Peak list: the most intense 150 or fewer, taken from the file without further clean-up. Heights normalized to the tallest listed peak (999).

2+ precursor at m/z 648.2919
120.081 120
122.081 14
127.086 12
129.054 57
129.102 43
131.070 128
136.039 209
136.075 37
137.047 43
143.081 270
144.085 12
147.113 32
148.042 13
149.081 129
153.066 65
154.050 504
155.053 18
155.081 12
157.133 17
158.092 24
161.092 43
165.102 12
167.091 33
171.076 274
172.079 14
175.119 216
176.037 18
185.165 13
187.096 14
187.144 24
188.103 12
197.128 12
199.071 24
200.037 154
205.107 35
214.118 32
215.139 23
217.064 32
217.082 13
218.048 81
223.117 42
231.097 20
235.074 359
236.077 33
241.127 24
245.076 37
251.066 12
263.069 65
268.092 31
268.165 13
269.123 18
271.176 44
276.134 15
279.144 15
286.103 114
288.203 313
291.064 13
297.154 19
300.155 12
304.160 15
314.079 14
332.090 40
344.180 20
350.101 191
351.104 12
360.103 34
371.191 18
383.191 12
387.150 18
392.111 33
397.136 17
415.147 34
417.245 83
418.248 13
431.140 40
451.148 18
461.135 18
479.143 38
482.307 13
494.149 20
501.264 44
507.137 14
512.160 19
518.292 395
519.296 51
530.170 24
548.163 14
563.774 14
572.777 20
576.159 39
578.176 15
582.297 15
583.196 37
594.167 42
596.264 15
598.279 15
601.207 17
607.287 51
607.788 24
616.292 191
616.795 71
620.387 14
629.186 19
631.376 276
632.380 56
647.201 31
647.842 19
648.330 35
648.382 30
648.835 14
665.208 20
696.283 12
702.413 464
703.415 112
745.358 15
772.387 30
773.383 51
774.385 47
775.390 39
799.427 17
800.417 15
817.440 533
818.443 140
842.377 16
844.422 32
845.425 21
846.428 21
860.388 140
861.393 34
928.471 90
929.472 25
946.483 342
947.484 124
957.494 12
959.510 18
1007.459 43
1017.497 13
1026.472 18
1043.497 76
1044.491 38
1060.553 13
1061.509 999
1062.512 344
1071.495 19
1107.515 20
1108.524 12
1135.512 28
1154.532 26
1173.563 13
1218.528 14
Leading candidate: SM[+15.9949]DEDAITEIR (confidence 99%)
Mods: oxidation on M2; Calculated monoisotopic mass: 1294.5711 Da; Intensity explained: 65%; Bonds covered: 9 of 10; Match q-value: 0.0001
Ions assigned: [(175.12, "y1 +R"), (288.20, "y2 +I"), (417.25, "y3 +E"), (518.29, "y4 +T"), (631.38, "y5 +I"), (702.41, "y6 +A"), (817.44, "y7 +D"), (946.48, "y8 +E"), (1061.51, "y9 +D"), (235.07, "b2 +SM[+15.9949]"), (350.10, "b3 +D"), (479.14, "b4 +E"), (594.17, "b5 +D"), (665.21, "b6 +A"), (158.09, "y1-NH3"), (271.18, "y2-NH3"), (501.26, "y4-NH3"), (799.43, "y7-H2O"), (800.42, "y7-NH3"), (928.47, "y8-H2O"), (1043.50, "y9-H2O"), (596.26, "y10-NH3²⁺"), (171.08, "b2-CH4SO"), (217.06, "b2-H2O"), (286.10, "b3-CH4SO"), (332.09, "b3-H2O"), (415.15, "b4-CH4SO"), (461.14, "b4-H2O"), (530.17, "b5-CH4SO"), (576.16, "b5-H2O"), (601.21, "b6-CH4SO"), (451.15, "a4"), (616.29, "p-CH4SO²⁺"), (187.14, "internal IT-CO"), (197.13, "internal IT-H2O"), (215.14, "internal IT"), (217.08, "internal DE-CO"), (231.10, "internal TE"), (245.08, "internal DE"), (263.07, "internal M[+15.9949]D"), (300.16, "internal DAI"), (344.18, "internal ITE"), (360.10, "internal DED"), (392.11, "internal M[+15.9949]DE"), (431.14, "internal DEDA"), (507.14, "internal M[+15.9949]DED"), (172.08, "b2-CH4SO isotope"), (236.08, "b2 isotope"), (351.10, "b3 isotope"), (418.25, "y3 isotope"), (519.30, "y4 isotope"), (616.80, "p-CH4SO²⁺ isotope"), (632.38, "y5 isotope"), (703.42, "y6 isotope"), (818.44, "y7 isotope"), (929.47, "y8-H2O isotope"), (947.48, "y8 isotope"), (1062.51, "y9 isotope")]

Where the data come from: The origin of the sample is Marchantia polymorpha. Peptides were generated by digestion with trypsin. The peptide ions were fragmented by HCD; the mass spectrometer was Orbitrap Exploris 480.